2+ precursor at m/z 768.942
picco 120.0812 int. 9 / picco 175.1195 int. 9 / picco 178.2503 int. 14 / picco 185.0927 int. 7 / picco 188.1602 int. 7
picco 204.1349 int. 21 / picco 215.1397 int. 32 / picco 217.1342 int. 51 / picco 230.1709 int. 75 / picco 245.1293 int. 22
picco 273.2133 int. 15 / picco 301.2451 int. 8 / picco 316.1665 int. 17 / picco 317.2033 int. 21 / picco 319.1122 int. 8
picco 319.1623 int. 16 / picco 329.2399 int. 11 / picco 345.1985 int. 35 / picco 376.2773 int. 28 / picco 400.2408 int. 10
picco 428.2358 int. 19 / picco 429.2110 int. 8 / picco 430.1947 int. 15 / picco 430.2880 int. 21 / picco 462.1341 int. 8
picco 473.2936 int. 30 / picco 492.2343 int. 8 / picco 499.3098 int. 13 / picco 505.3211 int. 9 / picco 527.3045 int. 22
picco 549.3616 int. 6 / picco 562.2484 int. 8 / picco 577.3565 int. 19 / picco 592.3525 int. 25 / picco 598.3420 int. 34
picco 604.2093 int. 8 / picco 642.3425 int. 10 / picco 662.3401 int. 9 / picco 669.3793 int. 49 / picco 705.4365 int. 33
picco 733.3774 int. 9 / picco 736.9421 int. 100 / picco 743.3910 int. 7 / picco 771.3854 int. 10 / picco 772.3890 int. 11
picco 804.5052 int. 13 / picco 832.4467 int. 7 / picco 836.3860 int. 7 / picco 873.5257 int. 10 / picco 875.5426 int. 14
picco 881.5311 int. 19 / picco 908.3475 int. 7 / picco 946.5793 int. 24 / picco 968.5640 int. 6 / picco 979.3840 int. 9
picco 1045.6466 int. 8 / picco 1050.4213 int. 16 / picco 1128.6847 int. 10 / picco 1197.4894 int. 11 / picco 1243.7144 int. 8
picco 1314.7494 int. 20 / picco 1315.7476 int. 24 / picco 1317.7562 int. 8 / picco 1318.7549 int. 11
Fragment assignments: 376.2773 is y(1) +K(+229.16) | 505.3211 is y(2) +E | 592.3525 is y(3) +S | 705.4365 is y(4) +L | 804.5052 is y(5) +V | 875.5426 is y(6) +A | 946.5793 is y(7) +A | 1045.6466 is y(8) +V | 345.1985 is b(1) +(+229.16)-D | 492.2343 is b(2) +M(+15.99) | 662.3401 is b(4) +VA | 733.3774 is b(5) +A | 832.4467 is b(6) +V | 1128.6847 is y(9)-CH4SO | 428.2358 is b(2)-CH4SO | 527.3045 is b(3)-CH4SO | 598.3420 is b(4)-CH4SO | 669.3793 is b(5)-CH4SO | 881.5311 is b(7)-CH4SO | 968.5640 is b(8)-CH4SO | 317.2033 is a(1) | 736.9421 is parent-CH4SO 2+ | 230.1709 is intact tag
Call: (+229.16)-DM(+15.99)VAAVLSEK(+229.16)
Estimated probability: 99%
Modified residues: a TMT 6/10/11-plex tag on the N-terminus, oxidation on M2 and a TMT 6/10/11-plex tag on K10 | Formula: C61[13C]8H119N13[15N]2O21S | Matched intensity: 51% | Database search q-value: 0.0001 | Source protein: UDP-N-acetylmuramoyl-tripeptide--D-alanyl-D-alanine ligase (murF, B8FT60) | Measured neutral mass: 1535.869 Da | Order not fixed by the main ion series: none

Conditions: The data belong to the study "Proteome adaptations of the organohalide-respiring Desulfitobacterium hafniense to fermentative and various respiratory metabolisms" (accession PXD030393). This one is from Desulfitobacterium hafniense DCB-2. The sample: strain: DCB-2; material: cells; extract: OFF-Gel peptide fraction; fraction: 01. The sample was digested using trypsin. The measurements used Orbitrap Fusion Lumos as the mass spectrometer and HCD for fragmentation.